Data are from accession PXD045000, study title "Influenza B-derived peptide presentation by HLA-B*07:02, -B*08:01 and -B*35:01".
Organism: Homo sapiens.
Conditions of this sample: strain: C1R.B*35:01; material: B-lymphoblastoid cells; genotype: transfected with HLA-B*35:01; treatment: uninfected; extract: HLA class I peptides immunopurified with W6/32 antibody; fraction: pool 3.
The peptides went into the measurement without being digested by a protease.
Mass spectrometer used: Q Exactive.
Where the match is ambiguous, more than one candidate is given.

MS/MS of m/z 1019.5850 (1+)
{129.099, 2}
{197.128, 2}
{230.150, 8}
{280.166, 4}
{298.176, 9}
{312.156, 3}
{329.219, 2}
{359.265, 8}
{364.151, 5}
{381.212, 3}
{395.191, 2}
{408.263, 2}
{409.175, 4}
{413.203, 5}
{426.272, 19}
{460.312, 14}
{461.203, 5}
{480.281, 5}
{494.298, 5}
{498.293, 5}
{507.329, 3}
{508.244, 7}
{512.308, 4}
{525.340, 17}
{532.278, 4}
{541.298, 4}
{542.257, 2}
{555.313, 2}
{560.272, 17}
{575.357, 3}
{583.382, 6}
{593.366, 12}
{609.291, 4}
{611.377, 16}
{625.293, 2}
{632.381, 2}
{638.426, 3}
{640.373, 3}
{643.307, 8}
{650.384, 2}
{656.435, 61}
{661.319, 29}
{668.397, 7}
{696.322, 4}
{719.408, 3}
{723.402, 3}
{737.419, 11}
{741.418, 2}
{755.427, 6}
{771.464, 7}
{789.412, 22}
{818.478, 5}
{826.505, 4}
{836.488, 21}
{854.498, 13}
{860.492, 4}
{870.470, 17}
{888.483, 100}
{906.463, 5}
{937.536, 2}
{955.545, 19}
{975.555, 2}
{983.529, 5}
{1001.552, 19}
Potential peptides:
* TFDPVTKVL - 99%
Mods: none; Elemental formula: C48H78N10O14; Theoretical neutral mass: 1018.5699 Da; Precursor mass error: +7.7 ppm; Cleavages seen: 7 of 8; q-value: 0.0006; Species: Homo sapiens
Fragment ions:
888.48 b8
656.44 y6
661.32 b6
789.41 b7
426.27 int(PVTK)
560.27 b5
870.47 b8-H2O
525.34 int(PVTKV)
460.31 y4
298.18 int(PVT)
230.15 int(TK)
643.31 b6-H2O
359.27 y3
771.46 y7
461.20 b4
413.20 int(DPVT)
364.15 b3
532.28 a5
280.17 int(PVT-H2O)
860.49 a8
638.43 y6-H2O
312.16 int(DPV)
542.26 b5-H2O
197.13 int(PV)
329.22 int(VTK)